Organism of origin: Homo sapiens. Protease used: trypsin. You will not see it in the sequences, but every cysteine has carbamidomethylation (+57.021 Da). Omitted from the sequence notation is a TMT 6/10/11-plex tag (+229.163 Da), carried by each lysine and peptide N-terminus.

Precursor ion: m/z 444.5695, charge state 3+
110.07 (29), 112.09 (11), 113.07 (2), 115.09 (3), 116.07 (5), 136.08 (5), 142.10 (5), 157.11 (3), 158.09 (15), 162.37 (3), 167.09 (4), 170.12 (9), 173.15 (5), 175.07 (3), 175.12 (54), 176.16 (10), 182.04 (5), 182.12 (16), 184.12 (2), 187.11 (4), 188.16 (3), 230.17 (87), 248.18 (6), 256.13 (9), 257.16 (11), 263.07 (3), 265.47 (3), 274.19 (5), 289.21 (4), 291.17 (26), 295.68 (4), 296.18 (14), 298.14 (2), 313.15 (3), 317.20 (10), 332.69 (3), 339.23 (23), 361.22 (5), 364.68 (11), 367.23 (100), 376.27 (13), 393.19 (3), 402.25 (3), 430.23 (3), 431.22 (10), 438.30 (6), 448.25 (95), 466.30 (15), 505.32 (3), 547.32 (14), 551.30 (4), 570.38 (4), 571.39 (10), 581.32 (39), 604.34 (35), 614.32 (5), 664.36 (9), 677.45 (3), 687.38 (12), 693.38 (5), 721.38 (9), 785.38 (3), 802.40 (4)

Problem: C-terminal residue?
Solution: Arginine [R].

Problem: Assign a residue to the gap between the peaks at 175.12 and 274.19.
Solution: The peaks are 99.07 apart, matching valine (V) with residue mass 99.07.

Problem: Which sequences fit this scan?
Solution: HVDM(ox)GVSSVR, 99%

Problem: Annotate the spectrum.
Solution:
367.23	b1
448.25	y4
230.17	whole tag
175.12	y1
581.32	b3
604.34	y6
110.07	immonium H
291.17	b3^2+
339.23	a1
158.09	y1-NH3
466.30	b2
547.32	y5
687.38	y7-CH4SO
257.16	y2-NH3
112.09	immonium R-NH3
364.68	b4^2+
431.22	y4-NH3
721.38	b5-CH4SO
664.36	b4-CH4SO
438.30	a2
274.19	y2
361.22	y3
187.11	int. VS
802.40	y8-CH4SO
175.07	int. SS
785.38	b5
263.07	int. DM(ox)
393.19	b5^2+
157.11	y1-H2O
184.12	b1^2+

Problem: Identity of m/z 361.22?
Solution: The peak at m/z 361.22 is assigned to y3, which represents the last 3 residues (SVR), charge 1+.

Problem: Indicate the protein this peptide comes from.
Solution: Focal adhesion kinase 1 (PTK2, Q05397), residues 99 to 108.